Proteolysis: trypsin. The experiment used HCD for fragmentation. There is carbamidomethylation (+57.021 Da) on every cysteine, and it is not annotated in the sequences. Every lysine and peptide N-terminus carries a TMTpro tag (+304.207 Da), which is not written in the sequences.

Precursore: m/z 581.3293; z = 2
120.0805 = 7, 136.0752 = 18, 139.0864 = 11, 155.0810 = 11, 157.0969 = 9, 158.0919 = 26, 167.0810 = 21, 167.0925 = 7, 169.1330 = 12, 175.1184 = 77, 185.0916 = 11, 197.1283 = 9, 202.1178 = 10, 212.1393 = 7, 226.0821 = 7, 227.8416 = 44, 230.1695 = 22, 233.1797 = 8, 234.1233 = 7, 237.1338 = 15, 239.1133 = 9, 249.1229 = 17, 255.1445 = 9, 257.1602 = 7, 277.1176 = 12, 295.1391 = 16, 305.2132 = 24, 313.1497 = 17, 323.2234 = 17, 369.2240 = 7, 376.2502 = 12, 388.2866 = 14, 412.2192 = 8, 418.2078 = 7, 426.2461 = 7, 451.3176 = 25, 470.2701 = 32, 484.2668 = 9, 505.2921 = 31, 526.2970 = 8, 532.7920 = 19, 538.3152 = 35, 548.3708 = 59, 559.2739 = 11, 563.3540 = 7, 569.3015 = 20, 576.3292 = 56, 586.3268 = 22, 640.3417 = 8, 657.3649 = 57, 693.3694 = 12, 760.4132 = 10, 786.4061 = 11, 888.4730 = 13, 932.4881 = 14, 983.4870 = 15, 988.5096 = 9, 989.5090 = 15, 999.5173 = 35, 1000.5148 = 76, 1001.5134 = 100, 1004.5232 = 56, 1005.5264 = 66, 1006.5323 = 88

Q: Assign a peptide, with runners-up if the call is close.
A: AEAPSQVR
Confidence in the match: 0.99

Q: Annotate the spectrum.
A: y1 = 175.12; y5 = 586.33; y6 = 657.36; y7 = 786.41; b1 = 376.25; b2 = 505.29; b3 = 576.33; b5 = 760.41; b6 = 888.47; y1-NH3 = 158.09; y2-NH3 = 257.16; y5-NH3 = 569.30; y6-NH3 = 640.34; internal PSQ-H2O = 295.14; internal PSQ = 313.15; internal PSQV = 412.22; cleaved tag = 305.21

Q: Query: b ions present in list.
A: b1, b2, b3, b5 and b6.

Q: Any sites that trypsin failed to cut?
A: None present.

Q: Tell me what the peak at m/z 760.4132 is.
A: The signal at m/z 760.4132 is annotated b5: the first 5 residues (AEAPS), charge 1+.

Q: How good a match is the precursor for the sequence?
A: The calculated m/z comes out at 581.3310, for an error of -2.9 ppm.